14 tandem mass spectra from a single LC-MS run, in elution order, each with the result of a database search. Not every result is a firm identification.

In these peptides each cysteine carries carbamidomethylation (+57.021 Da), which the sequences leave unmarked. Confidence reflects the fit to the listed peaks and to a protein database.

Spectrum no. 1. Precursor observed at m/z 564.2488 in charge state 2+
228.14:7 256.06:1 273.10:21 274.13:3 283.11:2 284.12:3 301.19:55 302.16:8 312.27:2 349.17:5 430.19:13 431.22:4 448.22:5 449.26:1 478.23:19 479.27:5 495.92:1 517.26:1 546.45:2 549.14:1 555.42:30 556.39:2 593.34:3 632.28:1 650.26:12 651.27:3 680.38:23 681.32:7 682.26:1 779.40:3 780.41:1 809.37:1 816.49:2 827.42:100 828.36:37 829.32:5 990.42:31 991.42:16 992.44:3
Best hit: HYFSDESSR
Conf.: very high, 99%
Peak identities:
a2: 273.10
b2-H2O: 283.11
b2-NH3: 284.12
b2: 301.19
y3: 349.17
b3-H2O: 430.19
b3: 448.22
b3 isotope: 449.26
y4: 478.23
y4 isotope: 479.27
b4-H2O: 517.26
parent-H2O^2: 555.42
y5: 593.34
b5-H2O: 632.28
b5: 650.26
b5 isotope: 651.27
y6: 680.38
y6 isotope: 681.32
b6: 779.40
b6 isotope: 780.41
y7-H2O: 809.37
y7: 827.42
y7 isotope: 828.36
y8: 990.42
y8 isotope: 991.42

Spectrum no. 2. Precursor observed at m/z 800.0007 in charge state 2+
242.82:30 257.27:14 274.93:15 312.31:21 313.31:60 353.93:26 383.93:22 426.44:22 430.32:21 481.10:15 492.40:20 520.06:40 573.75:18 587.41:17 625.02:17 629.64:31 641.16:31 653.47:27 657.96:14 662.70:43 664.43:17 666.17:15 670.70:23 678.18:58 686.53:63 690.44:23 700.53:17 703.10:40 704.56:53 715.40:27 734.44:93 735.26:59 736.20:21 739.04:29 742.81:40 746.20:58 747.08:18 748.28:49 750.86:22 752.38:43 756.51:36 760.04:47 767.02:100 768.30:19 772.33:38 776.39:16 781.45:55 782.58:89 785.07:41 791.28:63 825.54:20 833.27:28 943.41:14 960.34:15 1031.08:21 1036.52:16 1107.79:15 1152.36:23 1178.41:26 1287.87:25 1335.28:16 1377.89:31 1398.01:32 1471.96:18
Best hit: ALQIAAAKKPGFKAGK
Conf.: moderate, 75%
Peak identities:
y3-H2O: 257.27
b3: 313.31
b4: 426.44
y9^2: 481.10
y12^2: 587.41
y7-H2O: 686.53
y7: 704.56
parent-H2O^2: 791.28
b14-H2O: 1377.89

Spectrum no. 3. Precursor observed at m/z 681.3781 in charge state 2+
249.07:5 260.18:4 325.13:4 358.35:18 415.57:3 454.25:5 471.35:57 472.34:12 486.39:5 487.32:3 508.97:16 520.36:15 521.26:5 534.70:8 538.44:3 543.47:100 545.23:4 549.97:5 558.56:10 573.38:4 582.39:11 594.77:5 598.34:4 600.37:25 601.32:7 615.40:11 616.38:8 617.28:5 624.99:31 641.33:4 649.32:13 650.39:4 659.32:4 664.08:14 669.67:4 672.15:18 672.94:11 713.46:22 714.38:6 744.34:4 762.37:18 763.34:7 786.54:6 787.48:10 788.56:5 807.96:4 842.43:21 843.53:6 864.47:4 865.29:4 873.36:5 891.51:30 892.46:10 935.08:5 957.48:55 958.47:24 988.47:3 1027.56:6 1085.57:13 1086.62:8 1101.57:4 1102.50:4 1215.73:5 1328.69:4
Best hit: LYKDEIEPNLK
Conf.: very high, 99%
Peak identities:
y2: 260.18
y4-NH3: 454.25
y4: 471.35
y4 isotope: 472.34
b4: 520.36
b4 isotope: 521.26
y9^2: 543.47
y5-H2O: 582.39
y5: 600.37
y5 isotope: 601.32
y10^2: 624.99
b5: 649.32
b5 isotope: 650.39
parent-H2O^2: 672.15
y6: 713.46
y6 isotope: 714.38
b6-H2O: 744.34
b6: 762.37
b6 isotope: 763.34
y7: 842.43
y7 isotope: 843.53
b7-H2O: 873.36
b7: 891.51
b7 isotope: 892.46
y8: 957.48
y8 isotope: 958.47
b8: 988.47
y9: 1085.57
y9 isotope: 1086.62
b9: 1102.50
b10: 1215.73

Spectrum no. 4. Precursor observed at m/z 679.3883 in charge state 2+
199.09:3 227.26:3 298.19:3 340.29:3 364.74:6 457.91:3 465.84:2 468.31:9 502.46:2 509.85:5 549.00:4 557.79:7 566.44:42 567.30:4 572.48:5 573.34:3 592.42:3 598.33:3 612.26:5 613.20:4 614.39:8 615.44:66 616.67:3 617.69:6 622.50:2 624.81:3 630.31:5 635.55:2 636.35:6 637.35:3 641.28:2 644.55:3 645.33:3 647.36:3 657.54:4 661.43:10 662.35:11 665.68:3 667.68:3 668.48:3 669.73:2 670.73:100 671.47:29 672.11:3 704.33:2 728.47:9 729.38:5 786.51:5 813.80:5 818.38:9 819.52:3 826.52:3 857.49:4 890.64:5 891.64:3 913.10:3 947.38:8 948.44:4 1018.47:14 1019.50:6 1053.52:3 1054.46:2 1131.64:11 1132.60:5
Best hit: LIIAENHVYGTK
Conf.: very high, 99%
Peak identities:
b2: 227.26
b3: 340.29
y4: 468.31
y9^2: 509.85
y10^2: 566.44
y5: 567.30
b6-H2O: 636.35
parent-H2O^2: 670.73
y6: 704.33
y7: 818.38
y7 isotope: 819.52
b8: 890.64
b8 isotope: 891.64
y8: 947.38
y8 isotope: 948.44
y9: 1018.47
y9 isotope: 1019.50
b9: 1053.52
b9 isotope: 1054.46
y10: 1131.64
y10 isotope: 1132.60

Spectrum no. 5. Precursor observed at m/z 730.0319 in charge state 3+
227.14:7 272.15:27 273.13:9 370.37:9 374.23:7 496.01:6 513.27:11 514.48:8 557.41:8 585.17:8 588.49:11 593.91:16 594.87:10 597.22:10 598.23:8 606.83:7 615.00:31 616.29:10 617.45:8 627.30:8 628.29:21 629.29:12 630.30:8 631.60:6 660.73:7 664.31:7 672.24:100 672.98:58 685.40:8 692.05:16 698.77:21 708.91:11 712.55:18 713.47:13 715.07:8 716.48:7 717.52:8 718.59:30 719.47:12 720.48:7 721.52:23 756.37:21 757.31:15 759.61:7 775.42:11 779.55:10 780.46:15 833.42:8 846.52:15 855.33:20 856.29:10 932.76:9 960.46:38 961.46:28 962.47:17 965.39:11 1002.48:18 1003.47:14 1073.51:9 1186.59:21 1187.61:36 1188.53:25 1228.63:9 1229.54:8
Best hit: RFAELTGANPEFVQDNHSR
Conf.: very high, 99%
Peak identities:
y4: 513.27
y9-H2O^2: 557.41
b11^2: 593.91
y10^2: 615.00
y5: 628.29
y11^2 or b18^3: 672.24
y6: 756.37
b7: 775.42
b8: 846.52
y7: 855.33
y7 isotope: 856.29
b9: 960.46
b9 isotope: 961.46
y8: 1002.48
y8 isotope: 1003.47
b11: 1186.59
y10: 1228.63
y10 isotope: 1229.54

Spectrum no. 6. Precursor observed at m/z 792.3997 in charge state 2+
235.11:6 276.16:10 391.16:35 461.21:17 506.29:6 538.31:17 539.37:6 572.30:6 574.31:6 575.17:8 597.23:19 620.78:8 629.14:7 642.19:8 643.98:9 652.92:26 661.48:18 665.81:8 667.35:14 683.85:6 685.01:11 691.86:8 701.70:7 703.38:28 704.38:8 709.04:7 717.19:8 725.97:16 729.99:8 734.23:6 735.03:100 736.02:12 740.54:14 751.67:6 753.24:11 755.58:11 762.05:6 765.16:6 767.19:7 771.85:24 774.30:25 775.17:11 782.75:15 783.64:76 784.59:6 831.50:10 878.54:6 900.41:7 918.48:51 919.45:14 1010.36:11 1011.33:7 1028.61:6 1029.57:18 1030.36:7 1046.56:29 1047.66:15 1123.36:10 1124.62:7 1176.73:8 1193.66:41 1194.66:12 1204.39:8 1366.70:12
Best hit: DFQFQSKELNEAK
Conf.: very high, 99%
Peak identities:
a2: 235.11
b3: 391.16
y4: 461.21
b4: 538.31
b4 isotope: 539.37
y5: 574.31
y10^2: 597.23
y11^2: 661.48
b11^2: 683.85
y6: 703.38
y6 isotope: 704.38
y12-H2O^2: 725.97
y12^2: 735.03
b6: 753.24
parent-H2O^2: 783.64
y7: 831.50
y8-H2O: 900.41
y8: 918.48
y8 isotope: 919.45
b8: 1010.36
b8 isotope: 1011.33
y9-H2O: 1028.61
y9-NH3: 1029.57
y9: 1046.56
y9 isotope: 1047.66
y10: 1193.66
y10 isotope: 1194.66
b11: 1366.70

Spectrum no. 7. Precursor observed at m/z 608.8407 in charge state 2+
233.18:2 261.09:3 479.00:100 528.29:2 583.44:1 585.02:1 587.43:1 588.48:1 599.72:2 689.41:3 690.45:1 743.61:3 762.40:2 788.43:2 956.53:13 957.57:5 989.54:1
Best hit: FLPAVDEQVAK
Conf.: high, 90%
Peak identities:
a2: 233.18
b2: 261.09
y9^2: 479.00
b5: 528.29
parent-H2O^2: 599.72
y6: 689.41
y6 isotope: 690.45
y9: 956.53
y9 isotope: 957.57

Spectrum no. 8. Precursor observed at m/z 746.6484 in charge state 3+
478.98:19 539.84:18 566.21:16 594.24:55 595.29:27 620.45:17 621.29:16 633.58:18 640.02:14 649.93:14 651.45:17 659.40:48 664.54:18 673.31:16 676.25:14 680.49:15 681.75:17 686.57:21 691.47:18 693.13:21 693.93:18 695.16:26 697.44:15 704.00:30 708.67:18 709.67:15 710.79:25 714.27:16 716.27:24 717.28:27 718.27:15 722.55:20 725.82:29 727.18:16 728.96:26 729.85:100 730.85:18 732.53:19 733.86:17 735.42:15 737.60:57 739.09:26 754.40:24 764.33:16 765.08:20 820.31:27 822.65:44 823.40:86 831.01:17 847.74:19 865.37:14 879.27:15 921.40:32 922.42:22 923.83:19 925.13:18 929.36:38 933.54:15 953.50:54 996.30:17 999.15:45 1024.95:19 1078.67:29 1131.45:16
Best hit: GFEPYPETPGEEYM[+15.9949]SDSMR
Conf.: high, 85%
Peak identities:
b5: 594.24
y11^2: 659.40
b6-H2O: 673.31
b7: 820.31
b14^2 or y14^2: 822.65
b8: 921.40
b8 isotope: 922.42

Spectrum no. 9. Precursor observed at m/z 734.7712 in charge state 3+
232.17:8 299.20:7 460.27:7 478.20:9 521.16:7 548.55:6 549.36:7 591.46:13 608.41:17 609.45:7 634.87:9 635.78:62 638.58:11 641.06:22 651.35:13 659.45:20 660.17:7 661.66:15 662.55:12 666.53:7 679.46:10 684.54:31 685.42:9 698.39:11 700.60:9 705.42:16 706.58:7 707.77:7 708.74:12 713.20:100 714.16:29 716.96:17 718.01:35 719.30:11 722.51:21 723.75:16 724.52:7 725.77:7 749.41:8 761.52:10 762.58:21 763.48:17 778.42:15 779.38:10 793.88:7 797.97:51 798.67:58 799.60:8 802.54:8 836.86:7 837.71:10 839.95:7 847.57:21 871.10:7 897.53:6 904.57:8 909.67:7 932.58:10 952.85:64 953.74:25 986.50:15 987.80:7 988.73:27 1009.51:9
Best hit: LNAPLVAVGSGQPVVVRVVDGR
Conf.: high, 90%
Peak identities:
y2: 232.17
b3: 299.20
y10^2: 548.55
b6: 608.41
b6 isotope: 609.45
y19^3: 635.78
y12^2: 641.06
b7: 679.46
y13^2: 684.54
y14^2: 713.20
b8-NH3: 761.52
y15^2: 762.58
b8: 778.42
b8 isotope: 779.38
y16^2: 797.97
y17^2: 847.57
y19^2: 952.85
b20^2: 986.50

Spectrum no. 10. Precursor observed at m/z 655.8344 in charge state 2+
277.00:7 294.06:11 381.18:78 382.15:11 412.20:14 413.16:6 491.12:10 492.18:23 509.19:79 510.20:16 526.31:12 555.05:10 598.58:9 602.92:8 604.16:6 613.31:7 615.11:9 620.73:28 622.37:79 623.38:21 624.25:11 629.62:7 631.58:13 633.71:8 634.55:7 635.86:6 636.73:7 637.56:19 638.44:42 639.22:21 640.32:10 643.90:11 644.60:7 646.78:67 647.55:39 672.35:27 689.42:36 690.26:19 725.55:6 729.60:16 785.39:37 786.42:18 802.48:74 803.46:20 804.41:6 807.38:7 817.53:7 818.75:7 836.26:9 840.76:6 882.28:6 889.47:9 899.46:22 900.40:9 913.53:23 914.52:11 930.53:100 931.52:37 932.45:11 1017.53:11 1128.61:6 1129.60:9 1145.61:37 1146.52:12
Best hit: IGLQNYLQSQM[+15.9949]
Conf.: very high, 99%
Peak identities:
y2: 294.06
y3: 381.18
y3 isotope: 382.15
b4: 412.20
y4-NH3: 492.18
y4: 509.19
y4 isotope: 510.20
b5: 526.31
y5: 622.37
y5 isotope: 623.38
parent-H2O^2: 646.78
b6-NH3: 672.35
b6: 689.42
b6 isotope: 690.26
y6: 785.39
y6 isotope: 786.42
b7: 802.48
b7 isotope: 803.46
y7: 899.46
y7 isotope: 900.40
b8-NH3: 913.53
b8-NH3 isotope: 914.52
b8: 930.53
b8 isotope: 931.52
b9: 1017.53
b10-NH3: 1128.61
b10: 1145.61
b10 isotope: 1146.52

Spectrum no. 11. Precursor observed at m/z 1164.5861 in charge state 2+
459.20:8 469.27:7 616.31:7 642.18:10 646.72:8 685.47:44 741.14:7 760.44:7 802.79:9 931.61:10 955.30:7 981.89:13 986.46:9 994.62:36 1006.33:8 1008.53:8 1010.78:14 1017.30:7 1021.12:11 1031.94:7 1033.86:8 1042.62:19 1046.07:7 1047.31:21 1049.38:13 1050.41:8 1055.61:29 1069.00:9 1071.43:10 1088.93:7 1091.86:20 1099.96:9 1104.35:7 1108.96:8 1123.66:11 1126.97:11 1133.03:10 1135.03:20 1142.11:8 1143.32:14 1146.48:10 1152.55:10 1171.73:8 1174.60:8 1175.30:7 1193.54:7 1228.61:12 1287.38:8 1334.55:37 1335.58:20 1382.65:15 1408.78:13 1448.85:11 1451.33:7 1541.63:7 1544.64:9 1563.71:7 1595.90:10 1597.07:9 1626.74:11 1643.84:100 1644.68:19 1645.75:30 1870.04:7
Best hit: SMTDQAVWDHYPIVPEKLAQ
Conf.: high, 90%
Peak identities:
y4: 459.20
b6-H2O: 616.31
y6: 685.47
y9: 994.62
a9: 1006.33
b9-NH3: 1017.30
y18^2: 1055.61
b19^2: 1091.86
b10: 1171.73
b11: 1334.55
b11 isotope: 1335.58
b13: 1544.64
y13: 1595.90
y13 isotope: 1597.07
b14-NH3: 1626.74
b14: 1643.84
b14 isotope: 1644.68
b16: 1870.04

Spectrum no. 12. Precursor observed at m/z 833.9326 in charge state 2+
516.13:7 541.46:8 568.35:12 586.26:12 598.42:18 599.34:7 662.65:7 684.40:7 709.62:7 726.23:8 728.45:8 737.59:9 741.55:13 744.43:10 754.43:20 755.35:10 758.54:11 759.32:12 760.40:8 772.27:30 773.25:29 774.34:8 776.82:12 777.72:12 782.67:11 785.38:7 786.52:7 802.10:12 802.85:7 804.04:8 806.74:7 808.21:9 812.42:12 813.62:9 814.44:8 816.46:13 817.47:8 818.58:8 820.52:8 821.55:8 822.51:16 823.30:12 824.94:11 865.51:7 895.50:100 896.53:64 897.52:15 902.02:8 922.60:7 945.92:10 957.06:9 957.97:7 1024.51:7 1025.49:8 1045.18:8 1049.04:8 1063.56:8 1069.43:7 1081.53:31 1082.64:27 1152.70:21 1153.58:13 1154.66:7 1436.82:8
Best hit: SPSGWAWPAEGPLVGR
Conf.: high, 90%
Peak identities:
b6-H2O: 568.35
b6: 586.26
y6: 598.42
y6 isotope: 599.34
a7: 744.43
b7-H2O: 754.43
b7-H2O isotope: 755.35
b7: 772.27
parent-H2O^2: 824.94
y9: 895.50
y9 isotope: 896.53
b9-H2O: 922.60
y10-H2O: 1063.56
b10: 1069.43
y10: 1081.53
y10 isotope: 1082.64
y11: 1152.70
y11 isotope: 1153.58

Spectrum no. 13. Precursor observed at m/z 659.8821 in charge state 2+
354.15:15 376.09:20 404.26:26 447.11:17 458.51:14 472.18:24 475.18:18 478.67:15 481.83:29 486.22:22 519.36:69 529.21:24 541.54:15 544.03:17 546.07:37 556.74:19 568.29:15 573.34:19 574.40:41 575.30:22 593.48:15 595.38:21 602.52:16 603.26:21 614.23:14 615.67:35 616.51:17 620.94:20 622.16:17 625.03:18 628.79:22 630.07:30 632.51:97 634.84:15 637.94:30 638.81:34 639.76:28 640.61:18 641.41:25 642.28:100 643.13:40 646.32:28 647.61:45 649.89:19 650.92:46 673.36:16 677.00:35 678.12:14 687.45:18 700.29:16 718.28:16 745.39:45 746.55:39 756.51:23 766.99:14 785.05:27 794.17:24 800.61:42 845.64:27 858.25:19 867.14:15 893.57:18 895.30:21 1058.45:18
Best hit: FIDVVLLDTAGR
Conf.: moderate, 70%
Next best: FIDVVILDTAGR, very low, 25%
The I/L forms fit the peaks equally well.
Peak identities (top candidate):
y4: 404.26
y5: 519.36
b5: 574.40
y6: 632.51
parent-H2O^2: 650.92
b6: 687.45
y7: 745.39
b7: 800.61

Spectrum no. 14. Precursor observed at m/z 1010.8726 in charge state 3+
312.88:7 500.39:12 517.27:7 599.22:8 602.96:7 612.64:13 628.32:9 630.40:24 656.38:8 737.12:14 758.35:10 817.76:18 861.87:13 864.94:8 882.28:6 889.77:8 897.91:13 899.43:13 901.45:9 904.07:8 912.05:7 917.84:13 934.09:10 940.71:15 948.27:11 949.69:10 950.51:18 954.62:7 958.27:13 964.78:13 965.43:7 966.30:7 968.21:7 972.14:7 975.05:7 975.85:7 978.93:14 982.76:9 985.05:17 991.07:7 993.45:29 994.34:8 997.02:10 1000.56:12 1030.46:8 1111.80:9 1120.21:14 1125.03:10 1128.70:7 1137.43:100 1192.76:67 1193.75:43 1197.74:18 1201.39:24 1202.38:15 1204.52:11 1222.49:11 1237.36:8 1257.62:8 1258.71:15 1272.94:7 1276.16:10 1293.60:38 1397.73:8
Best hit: FGLQAIQPLNDAEPVEIRYPVESYPGK
Conf.: high, 90%
Peak identities:
b5: 517.27
b6: 630.40
b7: 758.35
y14^2: 817.76
b16^2: 861.87
y15^2: 882.28
y16^2: 917.84
b9-H2O: 950.51
y17^2: 975.05
b18^2: 997.02
y20^2: 1137.43
b11: 1197.74
y21^2: 1201.39
y22^2: 1257.62
y23^2: 1293.60
b13: 1397.73

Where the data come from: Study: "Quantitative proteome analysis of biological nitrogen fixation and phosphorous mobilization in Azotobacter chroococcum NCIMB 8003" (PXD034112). Label-free quantitative proteomics of the free-living diazotroph Azotobacter chroococcum grown under nitrogen-fixing (diazotrophic) and/or phosphorus-mobilizing conditions. Cells were sampled at matched growth and consumption rates to compare proteome changes between conditions. The dataset was later reanalysed to test how statistical methods affect functional enrichment. Cells washed in phosphate buffer, sonicated, proteins precipitated with 2D Clean-Up kit, resuspended in urea buffer; label-free LC-MS/MS on Orbitrap Fusion. The sample: organism: Azotobacter chroococcum; strain: NCIMB 8003; material: cells. The proteins had been digested by trypsin. The instrument was Orbitrap Fusion, and the fragmentation method was CID. Fragment tolerance: 0.5 m/z.